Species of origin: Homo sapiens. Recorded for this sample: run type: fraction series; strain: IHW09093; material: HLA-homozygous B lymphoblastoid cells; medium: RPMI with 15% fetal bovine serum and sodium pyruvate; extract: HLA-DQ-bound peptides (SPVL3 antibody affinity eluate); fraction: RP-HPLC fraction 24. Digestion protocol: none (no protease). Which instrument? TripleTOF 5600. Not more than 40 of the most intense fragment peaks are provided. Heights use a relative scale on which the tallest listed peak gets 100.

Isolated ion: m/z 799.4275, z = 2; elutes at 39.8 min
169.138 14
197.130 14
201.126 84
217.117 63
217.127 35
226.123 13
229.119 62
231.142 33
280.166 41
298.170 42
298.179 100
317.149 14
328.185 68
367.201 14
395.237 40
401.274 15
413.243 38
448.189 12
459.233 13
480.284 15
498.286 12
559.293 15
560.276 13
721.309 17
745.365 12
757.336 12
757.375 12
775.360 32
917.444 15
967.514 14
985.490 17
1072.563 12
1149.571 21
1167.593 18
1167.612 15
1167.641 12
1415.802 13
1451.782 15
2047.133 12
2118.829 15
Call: DIVMTQSPLSLPVTP
Estimated confidence: confident, 99%
Calculated monoisotopic mass: 1596.8433 Da
Precursor error: -1.8 ppm
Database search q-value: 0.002
Precursor neutral mass: 1596.840 Da
Order taken from the database: D1-I2, Q6-S7, P8-L9, S10-L11, P12-V13, T14-P15
Ions assigned: {"197.130": "int. PV", "201.126": "a2", "217.117": "y2", "229.119": "b2", "298.179": "y3-H2O", "328.185": "b3", "413.243": "y4", "448.189": "int. MTQS", "459.233": "b4", "560.276": "b5", "775.360": "b7", "985.490": "b9", "1167.612": "b11-H2O"}